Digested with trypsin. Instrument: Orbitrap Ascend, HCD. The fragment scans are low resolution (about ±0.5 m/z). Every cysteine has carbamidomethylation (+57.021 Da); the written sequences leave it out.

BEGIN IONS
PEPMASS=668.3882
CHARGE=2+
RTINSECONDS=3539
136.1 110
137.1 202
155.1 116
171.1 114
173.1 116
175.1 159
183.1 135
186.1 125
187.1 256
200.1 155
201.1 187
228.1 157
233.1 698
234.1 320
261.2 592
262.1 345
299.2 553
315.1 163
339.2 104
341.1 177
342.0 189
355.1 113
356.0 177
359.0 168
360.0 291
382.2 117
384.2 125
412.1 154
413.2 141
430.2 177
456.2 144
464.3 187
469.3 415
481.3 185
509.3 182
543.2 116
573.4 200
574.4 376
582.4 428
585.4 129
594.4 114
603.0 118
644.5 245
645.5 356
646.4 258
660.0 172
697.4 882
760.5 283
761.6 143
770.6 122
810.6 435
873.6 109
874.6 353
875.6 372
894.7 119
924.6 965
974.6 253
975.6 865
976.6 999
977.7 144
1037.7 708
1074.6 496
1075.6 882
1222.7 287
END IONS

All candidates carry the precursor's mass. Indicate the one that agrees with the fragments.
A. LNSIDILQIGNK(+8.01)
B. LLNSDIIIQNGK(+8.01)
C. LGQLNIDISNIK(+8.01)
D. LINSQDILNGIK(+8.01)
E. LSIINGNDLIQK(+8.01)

The answer is C. Looking at matched b and y ions, we get 6 for A, 4 for B, 12 for C, 3 for D and 4 for E.

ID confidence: 99%
Assignments: [(137.1, "y1-H2O"), (155.1, "y1"), (171.1, "b2"), (299.2, "b3"), (382.2, "y3"), (469.3, "y4"), (509.3, "b5-NH3"), (582.4, "y5"), (697.4, "y6"), (810.6, "y7"), (924.6, "y8"), (1037.7, "y9"), (1222.7, "y11")]